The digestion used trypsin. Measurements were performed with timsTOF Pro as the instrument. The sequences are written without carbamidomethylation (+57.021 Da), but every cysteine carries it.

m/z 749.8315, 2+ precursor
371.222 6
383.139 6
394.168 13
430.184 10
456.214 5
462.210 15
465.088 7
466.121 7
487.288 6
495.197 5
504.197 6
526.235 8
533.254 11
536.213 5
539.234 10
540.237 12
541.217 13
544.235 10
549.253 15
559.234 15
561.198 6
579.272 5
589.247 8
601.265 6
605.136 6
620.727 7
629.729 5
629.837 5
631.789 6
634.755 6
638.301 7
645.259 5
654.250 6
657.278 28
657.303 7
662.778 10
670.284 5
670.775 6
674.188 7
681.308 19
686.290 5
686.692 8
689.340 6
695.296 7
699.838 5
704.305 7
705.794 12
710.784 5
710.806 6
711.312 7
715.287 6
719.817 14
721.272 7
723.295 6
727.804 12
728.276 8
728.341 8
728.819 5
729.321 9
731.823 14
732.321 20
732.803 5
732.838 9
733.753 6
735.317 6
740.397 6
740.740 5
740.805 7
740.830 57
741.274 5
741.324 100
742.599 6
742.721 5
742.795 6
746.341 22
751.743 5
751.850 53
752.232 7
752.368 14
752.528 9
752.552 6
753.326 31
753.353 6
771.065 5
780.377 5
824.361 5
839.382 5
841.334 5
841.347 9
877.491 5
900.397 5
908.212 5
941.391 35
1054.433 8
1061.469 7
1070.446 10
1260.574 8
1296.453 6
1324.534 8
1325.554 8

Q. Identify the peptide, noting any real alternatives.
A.
1) HTYHVDANDRDR | 0.99

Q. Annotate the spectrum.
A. 539.234 b4, 549.253 y9^2, 638.301 b5, 657.303 y5-18, 662.778 b11^2, 681.308 y11^2, 728.341 y6-18, 729.321 y6-17, 735.317 b6-18, 740.830 parent-18^2, 741.324 parent-17^2, 746.341 y6, 753.326 b6, 824.361 b7, 1260.574 y10

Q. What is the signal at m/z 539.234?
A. The m/z 539.234 peak is b4, meaning the first 4 residues (HTYH), charge 1+.